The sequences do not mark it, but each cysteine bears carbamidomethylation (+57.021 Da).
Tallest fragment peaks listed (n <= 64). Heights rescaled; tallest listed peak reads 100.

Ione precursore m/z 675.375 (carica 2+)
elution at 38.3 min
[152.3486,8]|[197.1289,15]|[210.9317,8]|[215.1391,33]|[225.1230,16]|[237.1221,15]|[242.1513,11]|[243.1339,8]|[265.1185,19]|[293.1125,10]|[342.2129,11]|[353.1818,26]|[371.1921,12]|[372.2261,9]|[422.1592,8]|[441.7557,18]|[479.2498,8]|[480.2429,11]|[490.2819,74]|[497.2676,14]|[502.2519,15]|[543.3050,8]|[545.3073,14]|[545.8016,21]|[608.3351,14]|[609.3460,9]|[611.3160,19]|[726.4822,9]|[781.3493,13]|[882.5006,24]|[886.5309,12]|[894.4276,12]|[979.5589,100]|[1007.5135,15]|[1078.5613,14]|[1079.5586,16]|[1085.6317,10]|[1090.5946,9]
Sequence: EIQPPEGVKPQK
ID confidence: probable, 90%
Modified residues: none; Formula: C60H100N16O19; Taxon: Aquifex aeolicus; Residues whose order the peaks leave open: E1-I2, P5-K9, P10-K12
Marked peaks: 372.2261 y3, 882.5006 y8, 441.7557 y8++, 979.5589 y9, 490.2819 y9++, 243.1339 b2, 371.1921 b3, 1090.5946 y10-NH3, 545.3073 y10-H2O++, 545.8016 y10-NH3++, 225.1230 b2-H2O, 353.1818 b3-H2O, 215.1391 a2, 242.1513 internal IQ, 480.2429 internal PPEGV

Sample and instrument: The sample under study is from Aquifex aeolicus. Recorded for this sample: strain: VF5; material: cells; medium: SME mineral medium with thiosulfate under H2/CO2; time: late exponential phase; extract: total protein extract (5% SDS), S-Trap digestion. The peptides result from digestion with trypsin. The instrument was Q Exactive, and the fragmentation method was HCD.